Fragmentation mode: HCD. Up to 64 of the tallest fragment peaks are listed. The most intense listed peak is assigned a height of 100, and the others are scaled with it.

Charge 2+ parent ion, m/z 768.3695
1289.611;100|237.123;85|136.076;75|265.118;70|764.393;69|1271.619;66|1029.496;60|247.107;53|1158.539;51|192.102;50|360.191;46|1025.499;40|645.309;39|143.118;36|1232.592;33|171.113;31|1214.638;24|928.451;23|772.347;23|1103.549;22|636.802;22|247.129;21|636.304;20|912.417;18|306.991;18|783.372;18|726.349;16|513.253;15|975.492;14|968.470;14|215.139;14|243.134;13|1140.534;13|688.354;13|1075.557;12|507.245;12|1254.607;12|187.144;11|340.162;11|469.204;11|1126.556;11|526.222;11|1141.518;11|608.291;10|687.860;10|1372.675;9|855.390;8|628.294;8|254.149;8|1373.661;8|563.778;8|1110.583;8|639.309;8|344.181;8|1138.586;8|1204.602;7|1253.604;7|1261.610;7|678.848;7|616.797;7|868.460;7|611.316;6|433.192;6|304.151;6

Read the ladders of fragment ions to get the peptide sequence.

Given a precursor m/z of 768.3695 and a charge of 2+, the neutral mass equals 1534.724 Da.

y ladder from the C-terminus, baseline water + proton = 19.018:
y2 247.129: +228.111 = a gap consistent with D + L/I, or E + V, or M + P
y3 304.151: +57.022 = G
y4 433.192: +129.041 = E
y ion 772.347: +339.155 = a gap that this step does not resolve
y ion 928.451: +156.104 = R
y ion 1029.496: +101.045 = T
y ion 1158.539: +129.043 = E
y ion 1271.619: +113.080 = L/I
y ion 1372.675: +101.056 = T
Gap between the last y ion and the whole peptide (MH+): 163.06 = Y

b series, N-terminal residue first, counted from a proton (1.007):
b2 265.118: +264.111 = a gap consistent with T + Y
b4 507.245: +242.127 = a gap consistent with E + L/I, or K + N
b5 608.291: +101.046 = T
b6 764.393: +156.102 = R
b8 975.492: +211.099 = a gap consistent with N + P
b9 1103.549: +128.057 = Q
b10 1232.592: +129.043 = E
b11 1289.611: +57.019 = G
MH+ minus water minus the last b ion: 228.11 = a gap consistent with D + L/I, or E + V, or M + P

Putting the steps together: YTLETR[211.099 Da]QEG[228.111 Da]. This is not a full sequence. Leu and Ile weigh the same, so both are written L.

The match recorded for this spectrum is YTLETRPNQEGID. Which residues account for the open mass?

211.099 = PN (calculated 211.096)
228.111 = ID (calculated 228.111)
The peptide's calculated mass is 1534.726 Da.

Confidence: very high
What each peak is:
247.129 → y2
304.151 → y3
433.192 → y4
772.347 → y7
928.451 → y8
1029.496 → y9
1158.539 → y10
1271.619 → y11
1372.675 → y12
265.118 → b2
507.245 → b4
608.291 → b5
764.393 → b6
975.492 → b8
1103.549 → b9
1232.592 → b10
616.797 → b10^2
1289.611 → b11
645.309 → b11^2
1140.534 → y10-H2O
1141.518 → y10-NH3
1253.604 → y11-H2O
1254.607 → y11-NH3
247.107 → b2-H2O
360.191 → b3-H2O
636.802 → b11-NH3^2
237.123 → a2
1075.557 → a9
1204.602 → a10
1261.610 → a11
143.118 → int(GI-CO)
171.113 → int(GI)
187.144 → int(TL-CO)
215.139 → int(TL)
243.134 → int(LE)
340.162 → int(PNQ)
344.181 → int(TLE)
469.204 → int(PNQE)
526.222 → int(PNQEG)
639.309 → int(PNQEGI)
136.076 → Imm-Y